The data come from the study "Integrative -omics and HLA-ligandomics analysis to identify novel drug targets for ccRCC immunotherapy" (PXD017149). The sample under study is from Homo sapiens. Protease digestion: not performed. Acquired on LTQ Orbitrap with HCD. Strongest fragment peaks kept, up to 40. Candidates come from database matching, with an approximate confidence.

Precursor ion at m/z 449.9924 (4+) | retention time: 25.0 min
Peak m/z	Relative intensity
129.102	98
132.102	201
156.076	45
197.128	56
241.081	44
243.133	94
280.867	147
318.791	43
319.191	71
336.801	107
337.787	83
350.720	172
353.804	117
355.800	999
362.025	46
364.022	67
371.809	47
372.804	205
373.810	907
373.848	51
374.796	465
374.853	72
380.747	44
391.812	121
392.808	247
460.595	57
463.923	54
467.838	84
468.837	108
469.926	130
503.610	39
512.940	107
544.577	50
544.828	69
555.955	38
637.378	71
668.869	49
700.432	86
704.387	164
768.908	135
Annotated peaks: 132.102 -> y1 | 243.133 -> y2-18 | 319.191 -> b6(2+) | 469.926 -> b14(3+) | 512.940 -> b15(3+) | 555.955 -> b16(3+) | 637.378 -> b6 | 668.869 -> b13(2+) | 704.387 -> b14(2+) | 768.908 -> b15(2+)
Proposed peptide: PRKPSAPKKGDSSAEEL
Probability correct: 0.90
Close rivals: -
Calculated mass: 1795.9428 Da
Mass error: -1.3 ppm
Protein match: Large ribosomal subunit protein eL13 (RPL13, P26373)
Location: 128-144
Taxon: Homo sapiens